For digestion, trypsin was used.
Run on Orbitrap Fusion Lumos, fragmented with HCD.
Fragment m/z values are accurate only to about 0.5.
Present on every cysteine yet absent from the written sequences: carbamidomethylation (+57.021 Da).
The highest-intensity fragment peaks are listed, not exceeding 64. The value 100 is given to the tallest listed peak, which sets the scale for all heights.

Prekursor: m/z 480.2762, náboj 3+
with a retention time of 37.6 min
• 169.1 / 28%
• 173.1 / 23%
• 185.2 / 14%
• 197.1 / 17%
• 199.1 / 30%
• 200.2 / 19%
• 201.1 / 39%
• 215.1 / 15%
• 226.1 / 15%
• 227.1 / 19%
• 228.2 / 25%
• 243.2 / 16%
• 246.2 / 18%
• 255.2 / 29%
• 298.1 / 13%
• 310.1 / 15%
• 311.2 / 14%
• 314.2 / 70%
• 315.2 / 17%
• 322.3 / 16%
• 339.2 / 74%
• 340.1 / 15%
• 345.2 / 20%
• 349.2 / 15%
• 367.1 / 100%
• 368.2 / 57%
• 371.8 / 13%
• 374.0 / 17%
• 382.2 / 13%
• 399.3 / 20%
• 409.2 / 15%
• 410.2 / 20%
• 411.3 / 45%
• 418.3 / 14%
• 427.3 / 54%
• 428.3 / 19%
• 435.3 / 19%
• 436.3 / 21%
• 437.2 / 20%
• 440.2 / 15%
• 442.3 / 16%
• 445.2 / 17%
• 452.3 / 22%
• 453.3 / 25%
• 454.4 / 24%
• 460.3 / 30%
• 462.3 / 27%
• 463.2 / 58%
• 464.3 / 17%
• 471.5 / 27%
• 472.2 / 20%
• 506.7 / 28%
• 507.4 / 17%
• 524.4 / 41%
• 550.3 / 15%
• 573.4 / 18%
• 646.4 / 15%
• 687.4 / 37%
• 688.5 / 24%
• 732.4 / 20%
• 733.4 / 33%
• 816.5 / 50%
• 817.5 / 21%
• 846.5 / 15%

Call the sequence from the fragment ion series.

The precursor at m/z 480.2762 with charge 3+ has a neutral mass of 1437.807 Da.

y ladder, starting at 19.018 for water plus a proton, read from the C-terminus:
y2 246.2: +227.2 = a gap that fits A + R, or K/Q + V, or L/I + N (order open)
y3 345.2: +99.0 = V
y4 460.3: +115.1 = D
y5 573.4: +113.1 = L/I
y6 687.4: +114.0 = N
y7 816.5: +129.1 = E
Whole peptide (MH+) minus the last y ion: 622.3 = residues left unassigned

Start at 1.007 (a proton) and follow the b series from the N-terminus:
b2 201.1: +200.1 = a gap that fits A + E, or L/I + S, or T + V (order open)
b3 314.2: +113.1 = L/I
b4 427.3: +113.1 = L/I
b5 524.4: +97.1 = P

b 524.4 plus y 816.5 differs from the neutral mass plus two protons by 98.9 = V

Together the steps give <200.1>LLPVENLDV<227.2>, with each open stretch written as its mass. Each L may be isoleucine.

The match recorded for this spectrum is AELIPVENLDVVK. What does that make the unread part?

200.1 = AE (calculated 200.080)
227.2 = VK (calculated 227.163)
The peptide's calculated mass is 1437.808 Da.

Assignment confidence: very high
Explained peaks: [(314.2, "b3"), (427.3, "b4"), (816.5, "y7"), (524.4, "b5"), (201.1, "b2"), (687.4, "y6"), (460.3, "y4"), (228.2, "y2-18"), (173.1, "a2"), (817.5, "y7 13C"), (345.2, "y3"), (399.3, "a4"), (428.3, "b4 13C"), (246.2, "y2"), (573.4, "y5"), (442.3, "y4-18")]